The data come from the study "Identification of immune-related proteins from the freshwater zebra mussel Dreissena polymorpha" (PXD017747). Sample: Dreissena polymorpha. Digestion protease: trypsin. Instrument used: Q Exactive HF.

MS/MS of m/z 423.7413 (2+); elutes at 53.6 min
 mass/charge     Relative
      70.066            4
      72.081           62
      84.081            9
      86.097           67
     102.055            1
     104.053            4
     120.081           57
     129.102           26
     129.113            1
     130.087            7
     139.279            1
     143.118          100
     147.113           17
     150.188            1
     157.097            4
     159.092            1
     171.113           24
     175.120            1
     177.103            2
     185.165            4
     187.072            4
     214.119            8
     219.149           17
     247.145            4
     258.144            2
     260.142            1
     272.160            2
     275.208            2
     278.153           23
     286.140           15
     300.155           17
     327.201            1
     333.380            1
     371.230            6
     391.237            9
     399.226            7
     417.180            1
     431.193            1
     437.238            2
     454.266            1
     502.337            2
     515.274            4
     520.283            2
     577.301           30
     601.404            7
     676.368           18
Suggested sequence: GLVGEIMK
Confidence in the match: 99%
Elemental formula: C37H67N9O11S | Mass error: -0.0 ppm | Residues whose order the peaks leave open: G1-L2
Ions assigned: 143.118 a2; 86.097 immonium L/I; 72.081 immonium V; 577.301 y5; 129.102 y1-H2O; 171.113 b2; 278.153 y2; 676.368 y6; 300.155 int GEI; 147.113 y1; 286.140 int VGE; 84.081 immonium K-NH3; 391.237 y3; 130.087 y1-NH3; 399.226 int LVGE; 187.072 int GE; 157.097 int VG; 104.053 immonium M; 520.283 y4; 102.055 immonium E; 431.193 int GEIM; 260.142 y2-H2O; 327.201 b4